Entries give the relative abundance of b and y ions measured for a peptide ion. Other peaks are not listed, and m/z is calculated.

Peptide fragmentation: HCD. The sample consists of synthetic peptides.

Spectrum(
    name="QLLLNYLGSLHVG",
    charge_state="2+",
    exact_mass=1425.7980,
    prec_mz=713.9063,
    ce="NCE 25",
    mz=np.array([242.150,312.167,355.234,468.318,512.283,569.304,676.390,682.388,845.452,959.495,1072.579,1185.663]),
    intensity=np.array([57,36,63,20,26,100,27,45,39,83,51,51]),
    label=["b2","y3","b3","b4","y5","y6","b12 2+","y7","y8","y9","y10","y11"]
)

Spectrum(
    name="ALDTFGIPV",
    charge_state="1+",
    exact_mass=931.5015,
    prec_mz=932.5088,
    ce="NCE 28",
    mz=np.array([185.128,215.139,300.155,328.223,401.203,548.271,605.293,718.377]),
    intensity=np.array([3,27,9,3,14,9,100,47]),
    label=["b2","y2","b3","y3","b4","b5","b6","b7"]
)

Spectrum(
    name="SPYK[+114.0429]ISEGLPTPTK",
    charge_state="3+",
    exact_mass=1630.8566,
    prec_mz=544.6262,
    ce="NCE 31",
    mz=np.array([147.113,185.092,248.160,272.160,328.703,345.213,348.155,352.192,395.708,446.261,460.230,488.740,543.314,590.293,642.862,656.398,703.377,713.419,724.393,790.409,842.462,919.452,929.494,976.473,1042.578,1089.557]),
    intensity=np.array([11,10,5,44,2,60,4,1,1,11,2,3,100,11,2,4,14,23,7,3,7,5,10,19,3,6]),
    label=["y1","b2","y2","y5 2+","y6 2+","y3","b3","b5 2+","b6 2+","y4","b7 2+","b8 2+","y5","b4","y11 2+","y6","b5","y7","y12 2+","b6","y8","b7","y9","b8","y10","b9"]
)